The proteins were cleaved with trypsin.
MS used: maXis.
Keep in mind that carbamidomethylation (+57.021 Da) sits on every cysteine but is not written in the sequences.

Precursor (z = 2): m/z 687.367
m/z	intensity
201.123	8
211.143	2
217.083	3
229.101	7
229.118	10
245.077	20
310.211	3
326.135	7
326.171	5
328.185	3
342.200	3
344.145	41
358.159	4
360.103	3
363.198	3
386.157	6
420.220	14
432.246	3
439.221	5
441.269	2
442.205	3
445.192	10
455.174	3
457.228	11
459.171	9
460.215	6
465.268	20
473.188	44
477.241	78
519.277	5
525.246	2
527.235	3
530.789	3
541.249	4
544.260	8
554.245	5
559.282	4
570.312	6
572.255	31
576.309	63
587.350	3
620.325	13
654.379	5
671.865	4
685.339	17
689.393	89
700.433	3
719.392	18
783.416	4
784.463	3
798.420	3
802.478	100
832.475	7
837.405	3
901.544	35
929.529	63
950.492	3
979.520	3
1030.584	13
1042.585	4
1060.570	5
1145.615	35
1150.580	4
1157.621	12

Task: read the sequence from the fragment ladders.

Precursor: m/z 687.367; charge: 2+; neutral mass: 1372.719 Da.

y ladder as read from the C-terminus, with water plus a proton (19.018) as the base:
y? 363.198: +344.180 = a stretch of undetermined residues
y? 420.220: +57.022 = G
y? 477.241: +57.021 = G
y? 576.309: +99.068 = V
y? 689.393: +113.084 = L/I
y? 802.478: +113.085 = L/I
y? 901.544: +99.066 = V
y? 1030.584: +129.040 = E
y? 1145.615: +115.031 = D
Interval from the last y ion to the full peptide (MH+): 228.11 = a gap, perhaps D + L/I, or E + V, or M + P

b series | from N-terminus | start H+ (1.007):
b2 229.118: +228.111 = a gap, perhaps D + L/I, or E + V, or M + P
b3 344.145: +115.027 = D
b4 473.188: +129.043 = E
b5 572.255: +99.067 = V
b6 685.339: +113.084 = L/I
b7 798.420: +113.081 = L/I

What the steps support is <gap 228.111>DEVLLVGG<gap 344.180>; they leave the rest open. Each L may be isoleucine.

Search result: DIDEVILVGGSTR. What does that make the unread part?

- DI: calculated 228.111, observed 228.111
- STR: calculated 344.181, observed 344.180
The whole peptide comes to 1372.720 Da, against 1372.719 measured.

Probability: 0.99
Peak identities: a2 (201.123) | int DE-CO (217.083) | b2 (229.118) | int DE (245.077) | b3-H2O (326.135) | int EVI (342.200) | b3 (344.145) | int IDE (358.159) | y3 (363.198) | y4 (420.220) | a4 (445.192) | b4-H2O (455.174) | int IDEV (457.228) | y5-NH3 (460.215) | b4 (473.188) | y5 (477.241) | a5 (544.260) | b5-H2O (554.245) | y6-NH3 (559.282) | b5 (572.255) | y6 (576.309) | b6 (685.339) | y7 (689.393) | y8-H2O (784.463) | b7 (798.420) | y8 (802.478) | y9 (901.544) | y10 (1030.584) | y11 (1145.615)